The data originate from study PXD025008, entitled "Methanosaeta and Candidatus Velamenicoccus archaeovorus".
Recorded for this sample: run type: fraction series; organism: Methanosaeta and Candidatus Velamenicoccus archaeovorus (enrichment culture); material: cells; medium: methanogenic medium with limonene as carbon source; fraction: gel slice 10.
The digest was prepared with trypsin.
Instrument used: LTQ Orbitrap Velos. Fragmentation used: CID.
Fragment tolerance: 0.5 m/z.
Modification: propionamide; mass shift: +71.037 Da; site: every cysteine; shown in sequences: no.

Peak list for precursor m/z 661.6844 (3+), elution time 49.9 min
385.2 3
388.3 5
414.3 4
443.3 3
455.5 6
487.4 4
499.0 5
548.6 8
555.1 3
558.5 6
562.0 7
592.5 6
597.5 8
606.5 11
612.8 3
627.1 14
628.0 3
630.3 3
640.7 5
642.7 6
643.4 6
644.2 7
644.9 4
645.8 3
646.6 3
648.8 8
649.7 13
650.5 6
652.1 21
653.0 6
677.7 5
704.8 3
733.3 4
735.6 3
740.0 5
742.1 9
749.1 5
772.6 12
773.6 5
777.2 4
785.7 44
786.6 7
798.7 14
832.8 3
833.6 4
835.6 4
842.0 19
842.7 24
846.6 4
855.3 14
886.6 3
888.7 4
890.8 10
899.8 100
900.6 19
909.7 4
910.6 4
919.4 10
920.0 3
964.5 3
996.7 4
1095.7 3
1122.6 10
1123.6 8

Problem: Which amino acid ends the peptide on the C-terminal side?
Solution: Lysine, K.

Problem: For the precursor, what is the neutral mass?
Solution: First m/z − 1.00728, then × 3: 1982.031 Da.

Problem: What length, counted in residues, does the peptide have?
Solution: A total of 18 residues.

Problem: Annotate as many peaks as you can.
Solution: 388.3 (y3 +LQK), 487.4 (y4 +V), 772.6 (y7 +ITA), 909.7 (y8 +H), 499.0 (y9++ +S), 1095.7 (y10 +V), 742.1 (y13++ +EEE), 785.7 (y14++ +S), 842.0 (y15++ +L), 899.8 (y16++ +D), 414.3 (b4), 630.3 (b6 +SE), 606.5 (b11++), 798.7 (b15++), 855.3 (b16++ +L), 919.4 (b17++ +Q), 597.5 (b11-H2O++), 773.6 (y7 M+1)

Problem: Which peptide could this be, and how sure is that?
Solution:
  GKDLSEEEVSHITAVLQK - 99%

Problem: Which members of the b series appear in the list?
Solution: b4, b6, b11, b15, b16 and b17.